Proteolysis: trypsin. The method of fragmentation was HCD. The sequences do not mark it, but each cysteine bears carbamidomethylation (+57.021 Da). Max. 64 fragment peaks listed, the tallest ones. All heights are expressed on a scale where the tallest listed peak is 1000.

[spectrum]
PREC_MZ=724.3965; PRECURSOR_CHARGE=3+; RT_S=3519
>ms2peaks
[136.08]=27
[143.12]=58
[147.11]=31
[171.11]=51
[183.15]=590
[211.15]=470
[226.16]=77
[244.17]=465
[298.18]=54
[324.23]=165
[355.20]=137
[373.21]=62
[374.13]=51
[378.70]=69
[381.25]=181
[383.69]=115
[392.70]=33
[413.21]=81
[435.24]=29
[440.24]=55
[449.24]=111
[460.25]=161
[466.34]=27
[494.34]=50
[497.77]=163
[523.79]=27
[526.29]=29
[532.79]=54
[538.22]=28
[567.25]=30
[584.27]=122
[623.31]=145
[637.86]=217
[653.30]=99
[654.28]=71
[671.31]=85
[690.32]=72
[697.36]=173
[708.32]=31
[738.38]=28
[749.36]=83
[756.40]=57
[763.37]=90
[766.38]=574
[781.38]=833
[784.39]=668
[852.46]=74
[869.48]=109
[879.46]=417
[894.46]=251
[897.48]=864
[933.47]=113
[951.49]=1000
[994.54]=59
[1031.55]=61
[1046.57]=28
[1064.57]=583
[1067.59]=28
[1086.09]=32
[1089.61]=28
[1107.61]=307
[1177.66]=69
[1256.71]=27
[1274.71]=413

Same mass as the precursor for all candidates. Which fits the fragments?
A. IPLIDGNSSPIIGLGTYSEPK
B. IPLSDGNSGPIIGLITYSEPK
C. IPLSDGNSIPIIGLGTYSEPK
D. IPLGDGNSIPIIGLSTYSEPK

(C)

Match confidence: firm, 98%
Identified fragments: y9 at 951.49, b9 at 897.48, y7 at 781.38, b8 at 784.39, a2 at 183.15, y10 at 1064.57, b8-H2O at 766.38, b2 at 211.15, y2 at 244.17, b9-H2O at 879.46, y12 at 1274.71, b11 at 1107.61, y8 at 894.46, y12++ at 637.86, internal PIIG at 381.25, b7 at 697.36, b3 at 324.23, y4 at 460.25, y5 at 623.31, y3-H2O at 355.20, internal PLSDGN at 584.27, y9-H2O at 933.47, a9 at 869.48, y7-H2O at 763.37, internal PLSD at 413.21, y2-H2O at 226.16, y11 at 1177.66, y3 at 373.21, b10 at 994.54, internal IG-CO at 143.12, a8 at 756.40, y10++ at 532.79, internal PLS at 298.18, internal SDGN at 374.13, internal IG at 171.11, internal PIIGL at 494.34, precursor++ at 1086.09, y1 at 147.11, b5 at 526.29, y10-H2O at 1046.57, b11-H2O at 1089.61, y12-H2O at 1256.71, imm. Y at 136.08, y10-H2O++ at 523.79